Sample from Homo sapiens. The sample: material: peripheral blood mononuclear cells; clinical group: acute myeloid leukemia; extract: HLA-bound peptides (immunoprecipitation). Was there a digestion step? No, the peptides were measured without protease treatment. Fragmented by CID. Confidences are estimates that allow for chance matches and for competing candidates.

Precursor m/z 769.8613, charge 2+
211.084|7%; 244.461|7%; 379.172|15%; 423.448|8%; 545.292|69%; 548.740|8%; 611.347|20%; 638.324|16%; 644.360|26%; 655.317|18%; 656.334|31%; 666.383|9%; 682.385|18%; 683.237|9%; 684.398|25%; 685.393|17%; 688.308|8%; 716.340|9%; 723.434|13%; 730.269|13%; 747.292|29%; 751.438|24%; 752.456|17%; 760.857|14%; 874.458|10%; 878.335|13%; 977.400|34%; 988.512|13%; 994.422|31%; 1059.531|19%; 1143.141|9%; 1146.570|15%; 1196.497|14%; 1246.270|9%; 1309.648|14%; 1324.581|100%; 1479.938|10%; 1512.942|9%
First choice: DNYSANVMVDSKPV
P(correct): 0.99
PTMs: none | Molecular formula: C65H103N17O24S | Monoisotopic mass: 1537.7083 Da | Backbone bonds with an ion: 9 of 13 | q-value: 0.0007 | Protein match: Ras-related C3 botulinum toxin substrate 2 (RAC2, P15153) | Organism: Homo sapiens | Precursor neutral mass: 1537.708 Da | Residues whose order the peaks leave open: D1-N2, V7-M8, D10-S11, P13-V14
Fragment matches: 545.292 is y5+; 644.360 is y6+; 655.317 is y12++; 747.292 is b7-NH3+; 760.857 is precursor-H2O++; 874.458 is y8+; 878.335 is b8-NH3+; 977.400 is b9-NH3+; 988.512 is y9+; 994.422 is b9+; 1059.531 is y10+; 1146.570 is y11+; 1196.497 is b11+; 1309.648 is y12+; 1324.581 is b12+